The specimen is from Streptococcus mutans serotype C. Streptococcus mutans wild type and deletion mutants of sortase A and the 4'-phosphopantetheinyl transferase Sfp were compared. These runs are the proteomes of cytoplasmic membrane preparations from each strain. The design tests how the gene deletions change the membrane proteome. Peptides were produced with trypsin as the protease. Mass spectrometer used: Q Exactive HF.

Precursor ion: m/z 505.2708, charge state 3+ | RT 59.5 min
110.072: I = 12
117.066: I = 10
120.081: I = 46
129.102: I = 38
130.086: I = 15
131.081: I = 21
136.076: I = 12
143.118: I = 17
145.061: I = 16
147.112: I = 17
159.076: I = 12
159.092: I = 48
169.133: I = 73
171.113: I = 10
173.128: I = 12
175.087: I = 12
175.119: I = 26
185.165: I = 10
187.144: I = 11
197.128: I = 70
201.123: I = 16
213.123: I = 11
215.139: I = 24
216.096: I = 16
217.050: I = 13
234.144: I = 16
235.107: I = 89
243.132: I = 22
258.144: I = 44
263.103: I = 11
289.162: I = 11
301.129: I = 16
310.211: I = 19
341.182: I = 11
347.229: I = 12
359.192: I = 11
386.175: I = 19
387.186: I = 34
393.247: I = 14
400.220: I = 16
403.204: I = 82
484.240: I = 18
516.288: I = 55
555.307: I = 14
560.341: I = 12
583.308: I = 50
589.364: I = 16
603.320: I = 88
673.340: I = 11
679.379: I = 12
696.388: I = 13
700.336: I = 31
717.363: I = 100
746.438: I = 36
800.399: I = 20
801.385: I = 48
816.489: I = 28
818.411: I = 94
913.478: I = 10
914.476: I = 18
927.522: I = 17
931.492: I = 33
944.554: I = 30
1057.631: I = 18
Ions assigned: 175.12 y1 +R, 289.16 y2 +N, 403.20 y3 +N, 516.29 y4 +L, 603.32 y5 +S, 717.36 y6 +N, 818.41 y7 +T, 931.49 y8 +I, 145.06 b2 +SG, 258.14 b3 +L, 387.19 b4 +E, 484.24 b5 +P, 583.31 b6 +V, 696.39 b7 +I, 386.18 y3-NH3, 700.34 y6-NH3, 800.40 y7-H2O, 801.39 y7-NH3, 913.48 y8-H2O, 555.31 y10-H2O++, 117.07 a2, 359.19 a4, 143.12 internal GL-CO, 169.13 internal PV-CO, 171.11 internal GL, 173.13 internal SL-CO, 187.14 internal IT-CO, 197.13 internal PV, 201.12 internal SL, 215.14 internal IT, 243.13 internal LE, 310.21 internal PVI
Possible peptides:
  SGLEPVITNSLNNR	almost certain
PTMs: none; Calculated monoisotopic mass: 1512.7896 Da; Bonds covered: 12 of 13; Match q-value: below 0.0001; Protein's organism: Streptococcus mutans; Observed mass: 1512.791 Da; Order taken from the database: S1-G2
Likely interfering peptide: ASGGWLQNLNSLKK (3+), giving 147.11 y1, 159.08 b2, 216.10 b3, 589.36 y5, 816.49 y7, 944.55 y8, 1057.63 y9